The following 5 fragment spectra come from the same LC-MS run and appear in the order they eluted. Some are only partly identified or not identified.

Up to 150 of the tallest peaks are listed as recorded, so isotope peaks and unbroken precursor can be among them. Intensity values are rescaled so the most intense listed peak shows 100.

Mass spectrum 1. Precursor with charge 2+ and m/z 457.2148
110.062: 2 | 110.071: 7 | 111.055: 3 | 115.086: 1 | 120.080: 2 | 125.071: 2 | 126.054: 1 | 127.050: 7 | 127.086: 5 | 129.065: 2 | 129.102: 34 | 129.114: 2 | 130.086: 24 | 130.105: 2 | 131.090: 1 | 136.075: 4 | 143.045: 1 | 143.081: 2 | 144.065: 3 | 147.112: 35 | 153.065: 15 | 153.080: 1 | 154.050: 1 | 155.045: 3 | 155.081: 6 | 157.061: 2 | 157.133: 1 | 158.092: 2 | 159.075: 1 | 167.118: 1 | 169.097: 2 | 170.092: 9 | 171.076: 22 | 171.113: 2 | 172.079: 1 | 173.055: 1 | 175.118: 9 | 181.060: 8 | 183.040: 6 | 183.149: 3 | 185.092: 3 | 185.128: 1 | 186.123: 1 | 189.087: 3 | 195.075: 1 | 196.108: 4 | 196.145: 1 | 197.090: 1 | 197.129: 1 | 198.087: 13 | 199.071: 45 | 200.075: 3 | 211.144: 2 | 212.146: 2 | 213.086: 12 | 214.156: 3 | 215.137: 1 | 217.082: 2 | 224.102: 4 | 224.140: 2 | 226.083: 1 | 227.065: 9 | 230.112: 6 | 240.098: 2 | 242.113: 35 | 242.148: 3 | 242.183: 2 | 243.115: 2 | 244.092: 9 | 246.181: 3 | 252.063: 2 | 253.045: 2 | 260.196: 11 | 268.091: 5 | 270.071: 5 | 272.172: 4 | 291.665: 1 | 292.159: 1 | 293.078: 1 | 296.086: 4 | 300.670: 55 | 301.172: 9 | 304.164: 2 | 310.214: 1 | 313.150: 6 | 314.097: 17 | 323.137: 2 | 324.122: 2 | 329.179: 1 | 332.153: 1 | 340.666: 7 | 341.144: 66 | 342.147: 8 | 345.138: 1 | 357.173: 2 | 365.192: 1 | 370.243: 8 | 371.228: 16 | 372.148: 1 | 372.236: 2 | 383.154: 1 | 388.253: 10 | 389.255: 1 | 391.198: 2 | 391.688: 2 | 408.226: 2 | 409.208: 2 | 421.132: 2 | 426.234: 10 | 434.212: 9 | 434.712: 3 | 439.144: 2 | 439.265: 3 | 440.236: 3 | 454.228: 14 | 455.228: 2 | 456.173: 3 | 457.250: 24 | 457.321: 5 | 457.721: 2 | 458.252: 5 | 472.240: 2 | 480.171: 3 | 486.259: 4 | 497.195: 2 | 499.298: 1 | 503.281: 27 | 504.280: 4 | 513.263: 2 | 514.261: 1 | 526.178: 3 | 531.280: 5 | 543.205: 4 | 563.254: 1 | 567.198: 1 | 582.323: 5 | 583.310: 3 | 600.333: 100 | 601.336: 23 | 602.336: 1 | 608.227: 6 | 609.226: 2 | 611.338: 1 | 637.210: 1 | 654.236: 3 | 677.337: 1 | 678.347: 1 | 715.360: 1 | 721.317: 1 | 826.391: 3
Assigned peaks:
  129.102 y1-H2O+
  130.086 y1-NH3+
  130.105 y1-H2O+ 13C
  131.090 y1-NH3+ 13C
  147.112 y1+
  171.076 a2+
  172.079 a2+ 13C
  181.060 b2-H2O+
  185.092 int. DP-CO
  199.071 b2+
  200.075 b2+ 13C
  213.086 int. DP
  214.156 int. QI-CO
  242.148 int. QI
  244.092 int. DQ
  260.196 y2+
  291.665 y5-H2O++
  292.159 y5-NH3++
  296.086 b3-H2O+
  300.670 y5++
  301.172 y5++ 13C
  314.097 b3+
  341.144 int. PDQ
  342.147 int. PDQ 13C
  357.173 int. DQI
  370.243 y3-H2O+
  371.228 y3-NH3+
  372.236 y3-NH3+ 13C
  388.253 y3+
  389.255 y3+ 13C
  454.228 int. PDQI
  455.228 int. PDQI 13C
  456.173 int. DPDQ
  486.259 y4-NH3+
  503.281 y4+
  504.280 y4+ 13C
  526.178 b5+
  582.323 y5-H2O+
  583.310 y5-NH3+
  600.333 y5+
  601.336 y5+ 13C
  602.336 y5+ 13C2
  637.210 b6-NH3+
  654.236 b6+
  715.360 y6+
Hits:
1) DT[Dehydrated]DPDQIK, 0.55
2) D[Dehydrated]TDPDQIK, 0.35
The peaks do not settle the modification site.

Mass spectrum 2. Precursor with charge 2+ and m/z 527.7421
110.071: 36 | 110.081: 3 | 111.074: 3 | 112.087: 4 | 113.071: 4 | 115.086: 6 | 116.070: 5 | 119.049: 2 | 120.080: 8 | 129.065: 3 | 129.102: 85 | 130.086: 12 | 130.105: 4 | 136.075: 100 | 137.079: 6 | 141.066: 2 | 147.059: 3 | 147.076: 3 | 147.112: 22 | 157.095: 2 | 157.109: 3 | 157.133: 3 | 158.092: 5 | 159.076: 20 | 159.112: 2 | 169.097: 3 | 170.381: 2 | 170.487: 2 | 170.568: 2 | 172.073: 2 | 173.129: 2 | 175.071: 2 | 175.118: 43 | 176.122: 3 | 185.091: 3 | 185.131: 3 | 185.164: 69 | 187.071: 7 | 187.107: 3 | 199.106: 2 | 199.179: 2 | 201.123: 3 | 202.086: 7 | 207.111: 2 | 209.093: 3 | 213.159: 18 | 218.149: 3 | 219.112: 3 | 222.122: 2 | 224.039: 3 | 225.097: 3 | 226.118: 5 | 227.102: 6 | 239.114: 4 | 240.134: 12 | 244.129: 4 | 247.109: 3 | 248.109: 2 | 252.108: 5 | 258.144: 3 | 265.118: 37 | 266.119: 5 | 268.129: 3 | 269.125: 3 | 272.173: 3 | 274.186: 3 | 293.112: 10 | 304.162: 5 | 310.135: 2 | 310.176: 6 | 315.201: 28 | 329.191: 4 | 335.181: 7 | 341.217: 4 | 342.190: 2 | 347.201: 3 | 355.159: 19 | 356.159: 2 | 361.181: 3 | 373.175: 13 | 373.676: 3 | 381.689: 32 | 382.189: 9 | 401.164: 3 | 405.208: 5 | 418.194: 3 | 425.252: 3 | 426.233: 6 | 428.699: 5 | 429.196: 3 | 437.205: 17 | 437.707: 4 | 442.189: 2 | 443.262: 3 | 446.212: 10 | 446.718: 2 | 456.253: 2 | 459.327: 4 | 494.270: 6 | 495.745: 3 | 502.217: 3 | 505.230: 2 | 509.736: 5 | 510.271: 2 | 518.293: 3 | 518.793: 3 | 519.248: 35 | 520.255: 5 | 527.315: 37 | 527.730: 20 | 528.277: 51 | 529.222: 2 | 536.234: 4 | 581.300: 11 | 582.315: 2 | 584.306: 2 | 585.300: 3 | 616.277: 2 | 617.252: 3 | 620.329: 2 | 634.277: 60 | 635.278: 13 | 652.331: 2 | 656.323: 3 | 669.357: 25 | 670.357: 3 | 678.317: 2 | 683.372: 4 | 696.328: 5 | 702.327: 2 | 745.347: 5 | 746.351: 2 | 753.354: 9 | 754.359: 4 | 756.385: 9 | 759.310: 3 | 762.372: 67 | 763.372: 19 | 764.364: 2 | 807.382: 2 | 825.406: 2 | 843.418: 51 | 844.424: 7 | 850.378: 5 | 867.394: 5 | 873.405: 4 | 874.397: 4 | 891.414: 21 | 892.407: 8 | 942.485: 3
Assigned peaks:
  112.087 Imm-R-NH3
  136.075 Imm-Y
  137.079 Imm-Y 13C
  157.109 y1-H2O+
  158.092 y1-NH3+
  175.118 y1+
  176.122 y1+ 13C
  240.134 int. EK-H2O
  244.129 int. KD
  258.144 int. EK
  265.118 a2+
  266.119 a2+ 13C
  293.112 b2+
  304.162 y2+
  373.175 y6-NH3++
  373.676 y6-NH3++ 13C
  381.689 y6++
  382.189 y6++ 13C
  405.208 y3+
  437.205 y7-H2O++
  437.707 y7-H2O++ 13C
  446.212 y7++
  446.718 y7++ 13C
  519.248 y4+
  520.255 y4+ 13C
  536.234 b4+
  617.252 y5-NH3+
  634.277 y5+
  635.278 y5+ 13C
  745.347 y6-NH3+
  746.351 y6-NH3+ 13C
  762.372 y6+
  763.372 y6+ 13C
  873.405 y7-H2O+
  891.414 y7+
Hits:
1) YEKDNTER, 0.99
Cleavages seen: 7 of 7

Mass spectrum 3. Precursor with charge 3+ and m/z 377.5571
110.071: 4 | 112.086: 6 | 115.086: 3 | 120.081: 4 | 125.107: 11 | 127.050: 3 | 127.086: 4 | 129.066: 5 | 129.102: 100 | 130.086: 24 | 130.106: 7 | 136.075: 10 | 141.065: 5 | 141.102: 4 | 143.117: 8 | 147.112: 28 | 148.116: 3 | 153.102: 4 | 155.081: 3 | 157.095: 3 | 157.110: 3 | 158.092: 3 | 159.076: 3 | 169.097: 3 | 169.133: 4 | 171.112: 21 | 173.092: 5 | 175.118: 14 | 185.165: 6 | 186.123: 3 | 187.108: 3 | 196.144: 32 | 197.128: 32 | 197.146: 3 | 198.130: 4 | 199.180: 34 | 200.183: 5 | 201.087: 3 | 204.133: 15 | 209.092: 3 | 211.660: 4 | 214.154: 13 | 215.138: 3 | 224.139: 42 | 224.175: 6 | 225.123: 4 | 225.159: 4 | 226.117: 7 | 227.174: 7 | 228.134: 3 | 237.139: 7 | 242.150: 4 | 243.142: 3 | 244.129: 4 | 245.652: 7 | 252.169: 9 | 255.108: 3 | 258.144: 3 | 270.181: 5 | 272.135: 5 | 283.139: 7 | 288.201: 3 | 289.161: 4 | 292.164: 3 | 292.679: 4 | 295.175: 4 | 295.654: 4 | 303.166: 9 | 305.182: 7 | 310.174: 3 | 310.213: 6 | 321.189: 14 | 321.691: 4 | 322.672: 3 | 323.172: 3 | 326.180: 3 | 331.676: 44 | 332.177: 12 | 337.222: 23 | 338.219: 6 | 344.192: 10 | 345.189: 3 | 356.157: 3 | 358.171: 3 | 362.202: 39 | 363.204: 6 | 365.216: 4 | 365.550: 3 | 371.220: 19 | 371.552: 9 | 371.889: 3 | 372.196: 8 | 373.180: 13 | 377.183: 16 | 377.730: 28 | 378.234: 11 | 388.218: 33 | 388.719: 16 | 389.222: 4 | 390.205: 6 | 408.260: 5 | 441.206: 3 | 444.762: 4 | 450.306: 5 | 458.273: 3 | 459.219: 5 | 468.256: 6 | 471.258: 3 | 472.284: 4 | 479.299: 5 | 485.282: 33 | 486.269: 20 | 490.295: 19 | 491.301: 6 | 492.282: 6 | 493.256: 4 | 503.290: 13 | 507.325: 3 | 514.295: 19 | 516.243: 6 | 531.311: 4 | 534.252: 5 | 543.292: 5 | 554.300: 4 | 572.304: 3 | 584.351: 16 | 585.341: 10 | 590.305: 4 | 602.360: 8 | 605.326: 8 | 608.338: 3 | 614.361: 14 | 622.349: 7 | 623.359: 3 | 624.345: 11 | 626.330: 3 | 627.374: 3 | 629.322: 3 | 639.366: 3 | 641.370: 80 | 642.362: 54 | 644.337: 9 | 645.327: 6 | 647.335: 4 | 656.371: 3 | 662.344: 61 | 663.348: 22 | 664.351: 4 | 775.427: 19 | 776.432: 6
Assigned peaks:
  129.102 y1-H2O+
  130.086 y1-NH3+
  130.106 y1-H2O+ 13C
  147.112 y1+
  148.116 y1+ 13C
  173.092 y4-NH3++
  186.123 y2-H2O+
  187.108 y2-NH3+
  204.133 y2+
  214.154 a2+
  224.139 b2-H2O+
  225.123 b2-NH3+
  237.139 y5-NH3++
  242.150 b2+
  245.652 y5++
  303.166 y6++
  305.182 y3+
  322.672 y7-H2O++
  323.172 y7-H2O++ 13C
  331.676 y7++
  332.177 y7++ 13C
  337.222 b3-H2O+
  344.192 y4-H2O+
  358.171 int. GDKG
  362.202 y4+
  363.204 y4+ 13C
  371.220 parent-H2O+++
  371.552 parent-H2O+++ 13C
  371.889 parent-H2O+++ 13C2
  388.218 y8++
  388.719 y8++ 13C
  389.222 y8++ 13C2
  444.762 y9++
  450.306 b4-H2O+
  472.284 y5-H2O+
  490.295 y5+
  491.301 y5+ 13C
  492.282 b10++
  507.325 b5-H2O+
  605.326 y6+
  622.349 b6-H2O+
  644.337 y7-H2O+
  662.344 y7+
  663.348 y7+ 13C
  664.351 y7+ 13C2
  775.427 y8+
  776.432 y8+ 13C
Hits:
1) QLIIGDKGTGK picked at isotope +1, 0.99
Cleavages seen: 9 of 10

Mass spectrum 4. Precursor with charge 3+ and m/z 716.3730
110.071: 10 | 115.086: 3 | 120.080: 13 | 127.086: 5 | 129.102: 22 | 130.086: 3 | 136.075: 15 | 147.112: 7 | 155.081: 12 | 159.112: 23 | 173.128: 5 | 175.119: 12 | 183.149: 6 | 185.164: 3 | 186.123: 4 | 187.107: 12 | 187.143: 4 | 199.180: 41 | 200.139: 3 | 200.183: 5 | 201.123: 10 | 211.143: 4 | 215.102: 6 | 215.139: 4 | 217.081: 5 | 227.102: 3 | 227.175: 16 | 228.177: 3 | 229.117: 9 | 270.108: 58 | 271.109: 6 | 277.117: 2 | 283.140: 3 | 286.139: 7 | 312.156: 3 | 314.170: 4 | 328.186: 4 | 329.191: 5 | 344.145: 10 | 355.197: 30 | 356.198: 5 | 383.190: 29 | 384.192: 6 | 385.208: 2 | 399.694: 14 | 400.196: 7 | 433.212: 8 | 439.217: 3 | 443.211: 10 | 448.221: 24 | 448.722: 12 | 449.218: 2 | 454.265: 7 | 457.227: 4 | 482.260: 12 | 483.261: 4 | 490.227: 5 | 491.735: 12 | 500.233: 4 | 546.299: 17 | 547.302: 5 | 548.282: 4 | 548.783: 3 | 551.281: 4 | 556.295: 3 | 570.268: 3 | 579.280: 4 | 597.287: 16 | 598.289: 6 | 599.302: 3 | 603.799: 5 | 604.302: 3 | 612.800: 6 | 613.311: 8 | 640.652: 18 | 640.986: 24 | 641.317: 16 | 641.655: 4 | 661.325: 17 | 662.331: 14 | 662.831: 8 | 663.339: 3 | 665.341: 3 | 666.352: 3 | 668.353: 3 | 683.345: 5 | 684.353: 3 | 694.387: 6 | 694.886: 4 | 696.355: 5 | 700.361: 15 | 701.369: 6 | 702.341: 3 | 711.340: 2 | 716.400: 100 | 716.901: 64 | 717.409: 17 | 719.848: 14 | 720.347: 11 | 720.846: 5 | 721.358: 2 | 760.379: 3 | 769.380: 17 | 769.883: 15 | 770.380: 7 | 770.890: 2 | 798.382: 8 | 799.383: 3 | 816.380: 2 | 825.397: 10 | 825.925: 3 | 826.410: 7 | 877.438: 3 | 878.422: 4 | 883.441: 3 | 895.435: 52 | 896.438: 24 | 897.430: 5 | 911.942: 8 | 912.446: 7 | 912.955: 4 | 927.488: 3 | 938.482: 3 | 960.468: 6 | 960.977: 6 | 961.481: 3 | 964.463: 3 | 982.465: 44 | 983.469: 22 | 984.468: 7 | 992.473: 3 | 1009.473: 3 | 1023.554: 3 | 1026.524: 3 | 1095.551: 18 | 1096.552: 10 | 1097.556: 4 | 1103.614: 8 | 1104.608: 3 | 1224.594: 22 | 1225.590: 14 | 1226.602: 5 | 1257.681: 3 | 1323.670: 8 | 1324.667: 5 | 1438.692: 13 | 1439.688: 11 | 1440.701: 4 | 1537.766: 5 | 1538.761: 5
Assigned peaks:
  110.071 Imm-H
  127.086 int. PG-CO
  155.081 int. PG
  173.128 int. IS-CO
  175.119 y1+
  183.149 int. LP-CO
  187.107 int. VD-CO
  199.180 a2+
  200.183 a2+ 13C
  201.123 int. IS
  211.143 int. LP
  215.102 int. VD
  227.175 b2+
  228.177 b2+ 13C
  229.117 int. DI
  270.108 int. PGD
  271.109 int. PGD 13C
  286.139 int. GDI
  314.170 int. VDV
  328.186 int. DIV
  344.145 int. DVE
  383.190 int. LPGD
  384.192 int. LPGD 13C
  385.208 int. GDIV
  399.694 y7++
  400.196 y7++ 13C
  433.212 y4+
  439.217 y8-H2O++
  443.211 int. DIVD
  448.221 y8++
  448.722 y8++ 13C
  457.227 int. DVEI
  482.260 int. PGDIV
  483.261 int. PGDIV 13C
  491.735 y9++
  546.299 y5+
  547.302 y5+ 13C
  548.282 y10++
  548.783 y10++ 13C
  597.287 int. PGDIVD
  598.289 int. PGDIVD 13C
  603.799 y11-H2O++
  604.302 y11-H2O++ 13C
  612.800 y11++
  640.652 y18+++
  640.986 y18+++ 13C
  641.317 y18+++ 13C2
  641.655 y18+++ 13C3
  661.325 y6+
  662.331 y6+ 13C
  663.339 y6+ 13C2
  711.340 y13-NH3++
  719.848 y13++
  720.347 y13++ 13C
  720.846 y13++ 13C2
  760.379 y14-H2O++
  769.380 y14++
  769.883 y14++ 13C
  770.380 y14++ 13C2
  798.382 y7+
  799.383 y7+ 13C
  825.925 y15++
  883.441 y16++
  895.435 y8+
  896.438 y8+ 13C
  911.942 y17++
  912.446 y17++ 13C
  912.955 y17++ 13C2
  960.468 y18++
  960.977 y18++ 13C
  961.481 y18++ 13C2
  964.463 y9-H2O+
  982.465 y9+
  983.469 y9+ 13C
  984.468 y9+ 13C2
  1095.551 y10+
  1096.552 y10+ 13C
  1097.556 y10+ 13C2
  1224.594 y11+
  1225.590 y11+ 13C
  1226.602 y11+ 13C2
  1323.670 y12+
  1324.667 y12+ 13C
  1438.692 y13+
  1439.688 y13+ 13C
  1440.701 y13+ 13C2
  1537.766 y14+
  1538.761 y14+ 13C
Hits:
1) ILPGDIVDVEISPHDLSNGR picked at isotope +1, 0.99
Cleavages seen: 16 of 19

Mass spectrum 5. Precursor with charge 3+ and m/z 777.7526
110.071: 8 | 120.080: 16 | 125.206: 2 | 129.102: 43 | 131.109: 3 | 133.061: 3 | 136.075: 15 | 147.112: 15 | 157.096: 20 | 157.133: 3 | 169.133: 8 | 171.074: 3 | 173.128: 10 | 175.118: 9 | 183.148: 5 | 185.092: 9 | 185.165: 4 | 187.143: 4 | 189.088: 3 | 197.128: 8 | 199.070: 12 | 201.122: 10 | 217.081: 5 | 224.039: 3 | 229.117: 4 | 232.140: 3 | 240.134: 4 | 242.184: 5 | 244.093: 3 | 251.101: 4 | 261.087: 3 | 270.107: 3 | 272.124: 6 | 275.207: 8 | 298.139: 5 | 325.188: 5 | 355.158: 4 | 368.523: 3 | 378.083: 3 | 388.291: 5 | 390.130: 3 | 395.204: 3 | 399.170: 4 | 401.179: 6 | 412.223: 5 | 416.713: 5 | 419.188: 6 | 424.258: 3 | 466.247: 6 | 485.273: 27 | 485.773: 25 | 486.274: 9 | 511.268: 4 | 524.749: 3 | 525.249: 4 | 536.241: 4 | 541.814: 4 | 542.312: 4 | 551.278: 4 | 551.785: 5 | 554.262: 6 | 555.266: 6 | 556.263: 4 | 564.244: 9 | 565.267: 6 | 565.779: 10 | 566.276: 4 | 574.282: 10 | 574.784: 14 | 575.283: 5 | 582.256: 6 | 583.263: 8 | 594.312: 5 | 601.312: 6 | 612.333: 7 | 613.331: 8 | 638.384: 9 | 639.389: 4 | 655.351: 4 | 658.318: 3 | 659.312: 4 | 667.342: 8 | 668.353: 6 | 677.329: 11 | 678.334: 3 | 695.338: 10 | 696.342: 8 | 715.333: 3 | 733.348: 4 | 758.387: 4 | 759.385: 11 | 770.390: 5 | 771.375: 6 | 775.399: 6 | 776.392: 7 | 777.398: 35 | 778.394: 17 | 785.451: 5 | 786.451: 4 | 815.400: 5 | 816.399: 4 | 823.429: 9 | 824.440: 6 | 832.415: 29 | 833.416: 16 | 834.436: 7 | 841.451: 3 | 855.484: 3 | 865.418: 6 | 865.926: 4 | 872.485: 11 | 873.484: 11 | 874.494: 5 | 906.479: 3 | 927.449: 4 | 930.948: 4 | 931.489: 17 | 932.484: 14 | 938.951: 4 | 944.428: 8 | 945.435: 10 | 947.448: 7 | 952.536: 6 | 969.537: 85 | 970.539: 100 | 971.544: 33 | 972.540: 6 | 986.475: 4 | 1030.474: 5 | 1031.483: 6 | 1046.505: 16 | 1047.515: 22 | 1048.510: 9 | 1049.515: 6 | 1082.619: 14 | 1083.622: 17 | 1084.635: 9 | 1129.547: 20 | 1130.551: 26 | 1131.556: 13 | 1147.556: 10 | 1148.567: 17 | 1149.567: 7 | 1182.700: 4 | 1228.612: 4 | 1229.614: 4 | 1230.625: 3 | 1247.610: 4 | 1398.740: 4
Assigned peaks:
  120.080 Imm-F
  129.102 y1-H2O+
  136.075 Imm-Y
  147.112 y1+
  169.133 a2+
  197.128 b2+
  272.124 int. GVD
  275.207 y2+
  325.188 int. PIN
  388.291 y3+
  419.188 int. PSFS
  424.258 b4+
  485.273 y8++
  485.773 y8++ 13C
  486.274 y8++ 13C2
  541.814 y9++
  542.312 y9++ 13C
  582.256 int. PSFSY
  583.263 int. PSFSY 13C
  612.333 b6+
  613.331 b6+ 13C
  638.384 y5+
  639.389 y5+ 13C
  695.338 int. PSFSYL
  696.342 int. PSFSYL 13C
  775.399 b7+
  785.451 y6+
  786.451 y6+ 13C
  815.400 b8-NH3+
  816.399 b8-NH3+ 13C
  832.415 b8+
  833.416 b8+ 13C
  872.485 y7+
  873.484 y7+ 13C
  874.494 y7+ 13C2
  931.489 b9+
  969.537 y8+
  970.539 y8+ 13C
  971.544 y8+ 13C2
  972.540 y8+ 13C3
  1046.505 b10+
  1047.515 b10+ 13C
  1048.510 b10+ 13C2
  1049.515 b10+ 13C3
  1082.619 y9+
  1083.622 y9+ 13C
  1129.547 b11-H2O+
  1130.551 b11-H2O+ 13C
  1131.556 b11-H2O+ 13C2
  1147.556 b11+
  1148.567 b11+ 13C
  1149.567 b11+ 13C2
  1228.612 b12-H2O+
  1229.614 b12-NH3+
  1230.625 b12-NH3+ 13C
Hits:
1) VPINSTYGVDTVIPSFSYLKK picked at isotope +3, 0.95
Cleavages seen: 16 of 20

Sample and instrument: Digestion of the proteins employed trypsin. Acquisition details: instrument Orbitrap Exploris 480, fragmentation HCD.